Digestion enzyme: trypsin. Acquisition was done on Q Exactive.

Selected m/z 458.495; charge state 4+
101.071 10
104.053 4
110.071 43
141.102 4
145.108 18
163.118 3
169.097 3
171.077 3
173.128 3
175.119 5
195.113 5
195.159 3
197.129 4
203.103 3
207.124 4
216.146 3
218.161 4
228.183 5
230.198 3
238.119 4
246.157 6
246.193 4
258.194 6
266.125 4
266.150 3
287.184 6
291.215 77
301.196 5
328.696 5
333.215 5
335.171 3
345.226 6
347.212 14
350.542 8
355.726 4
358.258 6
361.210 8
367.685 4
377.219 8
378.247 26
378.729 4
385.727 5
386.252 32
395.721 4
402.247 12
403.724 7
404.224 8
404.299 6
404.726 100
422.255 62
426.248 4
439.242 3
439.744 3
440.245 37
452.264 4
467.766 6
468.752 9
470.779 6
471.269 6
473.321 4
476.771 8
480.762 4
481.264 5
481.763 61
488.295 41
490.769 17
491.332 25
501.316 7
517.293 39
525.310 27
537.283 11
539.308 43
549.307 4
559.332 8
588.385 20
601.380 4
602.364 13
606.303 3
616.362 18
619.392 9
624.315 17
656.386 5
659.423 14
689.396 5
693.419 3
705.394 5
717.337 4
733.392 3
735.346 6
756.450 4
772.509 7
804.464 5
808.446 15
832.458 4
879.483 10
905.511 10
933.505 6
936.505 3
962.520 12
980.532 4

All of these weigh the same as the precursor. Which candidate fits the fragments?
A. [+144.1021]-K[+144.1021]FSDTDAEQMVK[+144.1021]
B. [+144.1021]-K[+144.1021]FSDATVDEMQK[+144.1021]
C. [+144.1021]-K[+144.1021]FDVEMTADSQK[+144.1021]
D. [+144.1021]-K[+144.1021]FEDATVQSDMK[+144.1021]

Final answer: D, [+144.1021]-K[+144.1021]FEDATVQSDMK[+144.1021]. A count of matched b and y ions gives 1 for A, 1 for B, 1 for C and 12 for D.

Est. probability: 0.99
Fragment matches: imm Q at 101.071; imm M at 104.053; intact tag at 145.108; y1 at 291.215; b3++ at 347.212; y5-H2O++ at 367.685; b4-H2O++ at 395.721; b4++ at 404.726; y2 at 422.255; b5++ at 440.245; b6-H2O++ at 481.763; b6++ at 490.769; y3 at 537.283; y4-H2O at 606.303; y4 at 624.315; b3 at 693.419; y5-NH3 at 735.346; b4 at 808.446; b5 at 879.483; b6-H2O at 962.520; b6 at 980.532